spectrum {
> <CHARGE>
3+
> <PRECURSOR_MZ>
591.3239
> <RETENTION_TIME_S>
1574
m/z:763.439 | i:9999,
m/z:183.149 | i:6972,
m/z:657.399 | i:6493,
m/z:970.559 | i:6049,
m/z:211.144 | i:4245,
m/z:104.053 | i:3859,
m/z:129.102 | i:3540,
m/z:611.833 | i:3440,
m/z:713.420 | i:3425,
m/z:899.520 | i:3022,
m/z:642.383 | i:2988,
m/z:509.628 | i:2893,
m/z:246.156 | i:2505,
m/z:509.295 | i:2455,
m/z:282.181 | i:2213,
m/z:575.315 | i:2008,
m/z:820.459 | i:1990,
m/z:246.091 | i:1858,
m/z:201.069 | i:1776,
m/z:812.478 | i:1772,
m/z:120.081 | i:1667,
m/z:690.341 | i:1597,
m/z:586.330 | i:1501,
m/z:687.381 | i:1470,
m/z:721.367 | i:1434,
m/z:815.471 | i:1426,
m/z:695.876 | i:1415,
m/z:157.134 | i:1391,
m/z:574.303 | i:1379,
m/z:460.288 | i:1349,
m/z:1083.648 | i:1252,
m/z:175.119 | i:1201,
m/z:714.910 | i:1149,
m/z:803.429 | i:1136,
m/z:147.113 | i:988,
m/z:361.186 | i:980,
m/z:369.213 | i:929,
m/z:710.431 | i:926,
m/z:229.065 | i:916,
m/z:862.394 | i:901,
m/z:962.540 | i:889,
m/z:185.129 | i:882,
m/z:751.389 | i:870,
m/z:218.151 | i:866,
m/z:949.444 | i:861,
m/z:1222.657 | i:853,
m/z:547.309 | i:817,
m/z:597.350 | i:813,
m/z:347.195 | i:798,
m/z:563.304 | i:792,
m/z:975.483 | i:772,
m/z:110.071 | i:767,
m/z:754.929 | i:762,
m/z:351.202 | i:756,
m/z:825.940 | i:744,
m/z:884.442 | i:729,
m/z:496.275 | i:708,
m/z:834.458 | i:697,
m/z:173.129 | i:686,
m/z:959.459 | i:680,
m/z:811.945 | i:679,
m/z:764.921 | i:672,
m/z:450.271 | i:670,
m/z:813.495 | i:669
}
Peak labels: imm. M = 104.05; y1 = 175.12; b2-NH3 = 229.07; b2 = 246.09; y2 = 246.16; y4 = 460.29; y13 3+ = 509.30; y13 3+ M+1 = 509.63; y14 3+ = 547.31; y5 = 575.32; y11 2+ = 657.40; y6 = 690.34; y12 2+ = 714.91; y13-NH3 2+ = 754.93; y13 2+ = 763.44; y7 = 803.43; y14-NH3 2+ = 811.95; y14 2+ = 820.46
Best candidate: MNPDKRIIIDDLTAR picked at isotope +1
P(correct): 0.90
Also possible: none close
Modifications: none
Calculated monoisotopic mass: 1769.9458 Da
Share of listed intensity explained: 37%
Another precursor seems to contribute: IAGEVKDFDPAPYFKTPKDAR [z=4] - b2 = 185.13; y5 = 586.33; y6 = 687.38; y7 = 815.47; y8 = 962.54; b9 = 975.48; y10 = 1222.66

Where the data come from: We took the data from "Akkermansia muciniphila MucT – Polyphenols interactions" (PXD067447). Origin (species): Akkermansia muciniphila ATCC BAA-835. The protein sample was treated with trypsin for digestion. These are HCD spectra acquired on Orbitrap Exploris 480.